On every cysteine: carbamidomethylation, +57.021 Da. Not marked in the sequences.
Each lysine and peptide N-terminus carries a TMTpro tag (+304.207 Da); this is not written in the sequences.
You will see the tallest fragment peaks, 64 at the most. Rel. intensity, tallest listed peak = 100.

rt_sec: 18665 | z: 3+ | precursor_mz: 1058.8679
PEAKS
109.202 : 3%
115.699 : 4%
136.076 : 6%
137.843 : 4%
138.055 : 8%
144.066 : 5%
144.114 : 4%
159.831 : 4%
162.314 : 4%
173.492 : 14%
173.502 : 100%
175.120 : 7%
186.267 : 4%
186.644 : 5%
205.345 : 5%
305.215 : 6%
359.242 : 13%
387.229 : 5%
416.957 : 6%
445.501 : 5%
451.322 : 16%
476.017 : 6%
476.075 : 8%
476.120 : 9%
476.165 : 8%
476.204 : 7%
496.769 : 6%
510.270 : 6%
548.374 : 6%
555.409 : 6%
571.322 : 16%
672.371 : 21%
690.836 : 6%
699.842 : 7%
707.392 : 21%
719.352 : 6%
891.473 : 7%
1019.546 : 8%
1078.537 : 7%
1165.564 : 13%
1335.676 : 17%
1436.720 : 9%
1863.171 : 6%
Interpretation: DLSSPSQYDTGVALTGLSCFVTPDLAR
Confidence: probable
Chemical formula: C132[13C]7H221N33[15N]2O47S; Calculated mass: 3173.5875 Da; Share of listed intensity explained: 35%; Bonds covered: 11 of 26; Organism: Mus musculus
Matched peaks:
136.076: Y immonium
175.120: y1
305.215: whole tag
359.242: y3
571.322: y5
672.371: y6
707.392: b4
891.473: b6
1019.546: b7
1078.537: y9
1165.564: y10
1335.676: y12
1436.720: y13

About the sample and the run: Biological source: Mus musculus. The protein sample was treated with trypsin for digestion. Peptides were fragmented with HCD and the spectra were recorded on Orbitrap Fusion.